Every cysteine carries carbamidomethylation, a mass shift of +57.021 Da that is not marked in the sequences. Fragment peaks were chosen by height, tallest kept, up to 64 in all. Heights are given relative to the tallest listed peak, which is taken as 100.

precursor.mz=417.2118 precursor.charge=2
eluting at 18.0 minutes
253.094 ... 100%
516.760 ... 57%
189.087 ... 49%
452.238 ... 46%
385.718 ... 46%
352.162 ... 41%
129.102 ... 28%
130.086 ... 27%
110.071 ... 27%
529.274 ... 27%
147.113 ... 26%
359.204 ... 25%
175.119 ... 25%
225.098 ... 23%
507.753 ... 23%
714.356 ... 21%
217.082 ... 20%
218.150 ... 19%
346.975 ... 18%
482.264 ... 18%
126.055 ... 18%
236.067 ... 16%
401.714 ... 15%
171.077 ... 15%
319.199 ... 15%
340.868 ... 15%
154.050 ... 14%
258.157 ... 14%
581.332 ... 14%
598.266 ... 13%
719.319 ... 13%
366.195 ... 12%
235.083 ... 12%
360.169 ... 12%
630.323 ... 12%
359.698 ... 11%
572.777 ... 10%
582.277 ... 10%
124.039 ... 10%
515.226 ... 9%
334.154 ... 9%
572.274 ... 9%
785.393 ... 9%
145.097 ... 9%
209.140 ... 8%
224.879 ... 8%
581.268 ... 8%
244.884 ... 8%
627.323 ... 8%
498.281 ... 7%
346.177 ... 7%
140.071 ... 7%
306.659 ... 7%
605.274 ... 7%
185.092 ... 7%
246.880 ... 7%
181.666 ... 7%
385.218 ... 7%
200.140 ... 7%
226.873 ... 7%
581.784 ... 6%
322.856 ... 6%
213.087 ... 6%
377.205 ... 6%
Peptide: DHVYTAK [99%]
Modified residues: none | Molecular formula: C37H56N10O12 | Mass error: +1.4 ppm | Matched intensity: 36% | Cleavages seen: 6 of 6 | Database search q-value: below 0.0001 | Species: Mycobacterium tuberculosis | Stretches of unproven order: none
Ion assignments: 147.113 [y1]; 218.150 [y2]; 319.199 [y3]; 482.264 [y4]; 581.332 [y5]; 359.698 [y6 2+]; 253.094 [b2]; 352.162 [b3]; 515.226 [b4]; 129.102 [y1-H2O]; 130.086 [y1-NH3]; 200.140 [y2-H2O]; 235.083 [b2-H2O]; 334.154 [b3-H2O]; 598.266 [b5-H2O]; 225.098 [a2]; 110.071 [imm H]

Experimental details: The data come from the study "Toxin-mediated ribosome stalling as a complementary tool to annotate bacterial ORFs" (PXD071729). Species of origin: Mycobacterium tuberculosis H37Rv. Protease: trypsin. These spectra were measured on Orbitrap Eclipse.